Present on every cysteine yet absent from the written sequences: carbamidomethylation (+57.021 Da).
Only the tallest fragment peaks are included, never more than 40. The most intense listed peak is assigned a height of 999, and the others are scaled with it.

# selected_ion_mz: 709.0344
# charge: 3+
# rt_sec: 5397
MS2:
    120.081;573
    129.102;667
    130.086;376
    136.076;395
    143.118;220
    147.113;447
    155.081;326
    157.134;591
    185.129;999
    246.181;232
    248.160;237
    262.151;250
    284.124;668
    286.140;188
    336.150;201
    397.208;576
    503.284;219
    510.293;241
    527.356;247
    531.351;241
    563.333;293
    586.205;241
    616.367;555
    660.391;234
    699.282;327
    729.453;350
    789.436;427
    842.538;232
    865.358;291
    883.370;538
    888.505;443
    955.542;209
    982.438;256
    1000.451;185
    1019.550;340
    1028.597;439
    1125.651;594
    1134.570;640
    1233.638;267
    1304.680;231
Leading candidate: SGSGHCITTVPGELIIQEVK
Est. probability: 99%
Modified residues: only the fixed ones | Molecular formula: C91H153N25O31S | Intensity explained: 52% | Bond coverage: 11 of 19 | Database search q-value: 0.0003 | Measured neutral mass: 2124.081 Da | Order taken from the database: G2-C6, T8-V10, G12-E13, Q17-E18
Labelled peaks:
m/z 129.102: y1-H2O
m/z 130.086: y1-NH3
m/z 147.113: y1
m/z 246.181: y2
m/z 284.124: int(PGE)
m/z 397.208: int(PGEL)
m/z 503.284: y4
m/z 510.293: int(PGELI)
m/z 563.333: y10^2
m/z 586.205: b6
m/z 616.367: y5
m/z 699.282: b7
m/z 729.453: y6
m/z 842.538: y7
m/z 883.370: b9-H2O
m/z 982.438: b10-H2O
m/z 1000.451: b10
m/z 1019.550: y19^2
m/z 1028.597: y9
m/z 1125.651: y10
Likely interfering peptide: IAVDMVEEGLITK, 2+, precursor 709.38. Ions: b2 185.129, y2 248.160, y5 531.351, y6 660.391, y7 789.436, y8 888.505, y10 1134.570, y11 1233.638, y12 1304.680

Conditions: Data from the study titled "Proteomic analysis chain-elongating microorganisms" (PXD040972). The sample: organism: Clostridium kluyveri-dominated enrichment culture; material: cell pellet; medium: mineral medium. Proteolysis: trypsin. Acquisition: HCD on Q Exactive.